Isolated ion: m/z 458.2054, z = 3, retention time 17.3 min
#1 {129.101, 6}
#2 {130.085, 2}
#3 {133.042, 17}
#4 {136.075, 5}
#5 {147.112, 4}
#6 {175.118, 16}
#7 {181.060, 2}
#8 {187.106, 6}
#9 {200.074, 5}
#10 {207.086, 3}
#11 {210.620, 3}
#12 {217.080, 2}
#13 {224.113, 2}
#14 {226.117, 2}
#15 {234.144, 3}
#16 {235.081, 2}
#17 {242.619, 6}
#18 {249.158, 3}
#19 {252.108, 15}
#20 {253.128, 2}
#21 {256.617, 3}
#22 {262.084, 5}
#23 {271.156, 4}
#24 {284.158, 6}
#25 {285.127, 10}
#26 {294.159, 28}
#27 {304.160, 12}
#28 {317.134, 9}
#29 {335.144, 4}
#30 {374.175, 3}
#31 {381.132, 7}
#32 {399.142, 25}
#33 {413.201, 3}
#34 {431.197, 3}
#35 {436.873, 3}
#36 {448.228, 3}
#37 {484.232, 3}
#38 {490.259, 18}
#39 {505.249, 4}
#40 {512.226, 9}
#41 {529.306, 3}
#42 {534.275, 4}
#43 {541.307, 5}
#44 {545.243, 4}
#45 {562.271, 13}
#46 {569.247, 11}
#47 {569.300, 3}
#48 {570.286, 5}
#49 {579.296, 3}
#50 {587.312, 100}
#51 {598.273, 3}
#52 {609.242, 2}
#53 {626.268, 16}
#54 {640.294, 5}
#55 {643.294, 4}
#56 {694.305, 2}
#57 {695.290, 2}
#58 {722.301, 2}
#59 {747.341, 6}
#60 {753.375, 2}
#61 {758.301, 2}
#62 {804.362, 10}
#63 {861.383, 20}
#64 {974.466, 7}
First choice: HNM[Oxidation]LGGC[Carbamidomethyl]PK[Carboxymethyl]ER
How sure: 75%
Measured neutral mass: 1371.594 Da
Labelled peaks:
mz,ion
133.042,immonium C(cam)
175.118,y1
200.074,b3++
224.113,a2
235.081,b2-NH3
252.108,b2
256.617,b4++
262.084,NM[Oxidation] internal
284.158,PK[Carboxymethyl] internal
285.127,b5++
294.159,y4++
304.160,y2
335.144,b3-CH4SO
374.175,y5++
381.132,b3-H2O
399.142,b3
413.201,PK[Carboxymethyl]E internal
431.197,y7++
436.873,parent-CH4SO+++
448.228,b4-CH4SO
484.232,a4
490.259,y3
505.249,b5-CH4SO
512.226,b4
562.271,b6-CH4SO
569.247,b5
569.300,y4-H2O
570.286,y4-NH3
587.312,y4
598.273,a6
609.242,b6-NH3
626.268,b6
722.301,b7-CH4SO
747.341,y5
804.362,y6
861.383,y7
974.466,y8

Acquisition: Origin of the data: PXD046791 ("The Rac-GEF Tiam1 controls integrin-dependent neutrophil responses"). Biological source: Mus musculus. GST-Rac1-G15A pull-down on glutathione beads from fMLP-treated neutrophils; short SDS-PAGE, in-gel trypsin digestion, high-pH reversed-phase fractionation into four fractions (Oasis HLB tips); nanoLC-MS/MS on Orbitrap with FAIMS-Pro. Conditions of this sample: material: neutrophils; treatment: fMLP; bait GST-Rac1-G15A; extract: GST-Rac1-G15A pull-down, high-pH reversed-phase fractions. Proteins were cut into peptides with trypsin. For these measurements the instrument was Orbitrap Fusion Lumos and fragmentation was done by HCD.